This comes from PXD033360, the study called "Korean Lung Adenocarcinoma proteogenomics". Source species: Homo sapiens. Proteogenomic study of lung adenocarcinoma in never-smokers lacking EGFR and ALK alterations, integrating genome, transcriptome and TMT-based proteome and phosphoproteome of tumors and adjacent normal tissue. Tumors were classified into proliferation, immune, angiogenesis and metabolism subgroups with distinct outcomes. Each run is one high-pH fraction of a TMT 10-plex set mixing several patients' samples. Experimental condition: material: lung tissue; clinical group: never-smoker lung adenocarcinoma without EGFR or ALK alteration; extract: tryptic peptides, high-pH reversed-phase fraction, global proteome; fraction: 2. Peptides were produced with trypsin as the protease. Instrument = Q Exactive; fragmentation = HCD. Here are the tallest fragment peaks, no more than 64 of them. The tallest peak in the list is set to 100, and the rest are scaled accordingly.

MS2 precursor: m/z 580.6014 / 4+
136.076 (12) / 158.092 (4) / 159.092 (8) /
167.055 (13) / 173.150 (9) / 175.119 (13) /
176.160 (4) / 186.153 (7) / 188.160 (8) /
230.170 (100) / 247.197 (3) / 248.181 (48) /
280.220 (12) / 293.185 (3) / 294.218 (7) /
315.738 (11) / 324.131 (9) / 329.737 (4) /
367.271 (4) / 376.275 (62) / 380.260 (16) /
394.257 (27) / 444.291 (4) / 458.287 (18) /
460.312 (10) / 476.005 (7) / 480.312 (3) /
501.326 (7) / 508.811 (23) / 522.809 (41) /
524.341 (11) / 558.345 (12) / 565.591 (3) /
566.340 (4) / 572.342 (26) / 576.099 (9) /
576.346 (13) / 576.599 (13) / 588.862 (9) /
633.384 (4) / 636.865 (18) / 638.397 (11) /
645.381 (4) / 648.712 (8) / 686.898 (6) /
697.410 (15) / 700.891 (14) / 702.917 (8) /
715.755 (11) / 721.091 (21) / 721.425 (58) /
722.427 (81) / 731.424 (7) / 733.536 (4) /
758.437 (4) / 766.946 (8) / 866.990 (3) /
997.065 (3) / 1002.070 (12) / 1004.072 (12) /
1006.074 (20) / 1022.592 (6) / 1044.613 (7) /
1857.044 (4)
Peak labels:
159.092  W immonium
230.170  whole tag
294.218  b(1)++
329.737  b(2)++
367.271  y(2)++
376.275  y(1)
394.257  b(3)++
458.287  b(4)++
460.312  y(3)++
522.809  b(5)++
524.341  y(4)++
572.342  b(6)++
576.099  precursor-H2O++++
576.346  precursor-NH3++++
576.599  precursor-NH3++++ isotope
588.862  y(5)++
636.865  b(7)++
638.397  y(6)++
648.712  b(10)+++
700.891  b(8)++
702.917  y(7)++
733.536  y(2)
758.437  y(8)-NH3++
766.946  y(8)++
866.990  y(10)++
1044.613  b(5)
What it could be:
1. [TMT6plex]-K[TMT6plex]AEQEVEQWK[TMT6plex]K[TMT6plex] 99%
Modified residues: a TMT 6/10/11-plex tag on the N-terminus, a TMT 6/10/11-plex tag on K1, a TMT 6/10/11-plex tag on K10 and a TMT 6/10/11-plex tag on K11; Chemical formula: C94[13C]16H179N21[15N]4O28; Explained intensity: 47%; Cleavages seen: 10 of 10; From protein: Formin-like protein 1 (FMNL1, O95466); Residues: 999-1009; Taxon: Homo sapiens